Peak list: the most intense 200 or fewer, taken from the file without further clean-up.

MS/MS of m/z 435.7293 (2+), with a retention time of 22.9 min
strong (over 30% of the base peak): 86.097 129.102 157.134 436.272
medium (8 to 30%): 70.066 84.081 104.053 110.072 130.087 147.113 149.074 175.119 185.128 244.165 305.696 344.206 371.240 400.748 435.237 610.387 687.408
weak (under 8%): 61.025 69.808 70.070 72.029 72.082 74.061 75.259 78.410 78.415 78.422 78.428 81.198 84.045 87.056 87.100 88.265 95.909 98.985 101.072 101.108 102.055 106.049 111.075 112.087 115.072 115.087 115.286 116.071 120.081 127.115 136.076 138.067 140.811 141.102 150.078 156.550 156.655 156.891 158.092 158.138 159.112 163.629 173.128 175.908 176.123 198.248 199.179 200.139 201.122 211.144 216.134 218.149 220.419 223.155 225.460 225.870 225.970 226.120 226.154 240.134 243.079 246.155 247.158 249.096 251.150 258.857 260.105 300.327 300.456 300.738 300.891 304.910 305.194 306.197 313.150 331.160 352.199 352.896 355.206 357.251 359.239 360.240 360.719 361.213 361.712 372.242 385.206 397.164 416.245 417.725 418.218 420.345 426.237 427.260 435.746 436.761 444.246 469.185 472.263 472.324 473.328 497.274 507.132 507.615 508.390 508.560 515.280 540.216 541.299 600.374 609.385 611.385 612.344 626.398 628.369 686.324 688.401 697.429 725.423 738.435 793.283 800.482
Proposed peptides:
1. AICLDHAK	0.85
2. other	0.15
Monoisotopic mass: 869.4429 Da
Error: +1.3 ppm
Matched intensity: 38%
Source protein: Ubiquitin carboxyl-terminal hydrolase 9X (USP9X, Q93008)
Residues: 1059-1066
Taxon: Homo sapiens
Neutral mass: 869.444 Da
Explained peaks: imm. K-NH3 at 84.081 | imm. L/I at 86.097 | imm. L/I M+1 at 87.100 | imm. K at 101.108 | imm. H at 110.072 | imm. H M+1 at 111.075 | y1-H2O+ at 129.102 | y1-NH3+ at 130.087 | y1+ at 147.113 | a2+ at 157.134 | a2+ M+1 at 158.138 | b2+ at 185.128 | y2-H2O+ at 200.139 | y2-NH3+ at 201.122 | y2+ at 218.149 | y3+ at 355.206 | internal-CLDH at 469.185 | y6+ at 686.324
Looks chimeric with: MQHLIAR (2+), giving y1+ at 175.119 | y2+ at 246.155 | b2+ at 260.105 | y3+ at 359.239 | b3+ at 397.164 | y4+ at 472.324 | y5+ at 609.385

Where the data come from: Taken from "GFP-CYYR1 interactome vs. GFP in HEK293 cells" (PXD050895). The sample originates from Homo sapiens. GFP-Trap pull-down from transfected HEK293 lysates, on-bead trypsin/LysC digestion, C18 StageTip desalting; nanoLC (50 cm C18, 91 min gradient) on Q Exactive HF-X, data-dependent top-20 HCD, label-free quantification. Recorded for this sample: strain: HEK293; material: cell lysate; extract: GFP-Trap affinity pull-down. Digested with trypsin. Instrument used: Q Exactive HF-X. Fragmentation used: HCD.